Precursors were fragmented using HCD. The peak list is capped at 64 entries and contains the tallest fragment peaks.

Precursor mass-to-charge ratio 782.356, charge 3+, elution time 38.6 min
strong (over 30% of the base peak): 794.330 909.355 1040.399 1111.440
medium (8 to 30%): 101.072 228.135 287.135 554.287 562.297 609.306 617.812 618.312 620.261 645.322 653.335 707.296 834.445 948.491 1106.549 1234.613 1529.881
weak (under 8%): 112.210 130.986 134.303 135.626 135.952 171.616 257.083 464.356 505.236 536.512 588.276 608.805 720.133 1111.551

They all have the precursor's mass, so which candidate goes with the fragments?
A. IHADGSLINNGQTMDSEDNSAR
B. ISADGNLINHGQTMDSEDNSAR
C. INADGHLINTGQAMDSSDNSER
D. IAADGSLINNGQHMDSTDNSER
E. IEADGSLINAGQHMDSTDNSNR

Choose C, INADGHLINTGQAMDSSDNSER.

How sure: 99%
Annotation: imm(Q) = 101.07, b2 = 228.14, y2-NH3 = 287.14, y4 = 505.24, b12-H2O++ = 608.81, b12-NH3++ = 609.31, b12++ = 617.81, b12++ 13C = 618.31, y5 = 620.26, b13++ = 653.34, y6 = 707.30, y7 = 794.33, b8 = 834.45, y8 = 909.36, b9 = 948.49, y9 = 1040.40, b11 = 1106.55, y10 = 1111.44, b12 = 1234.61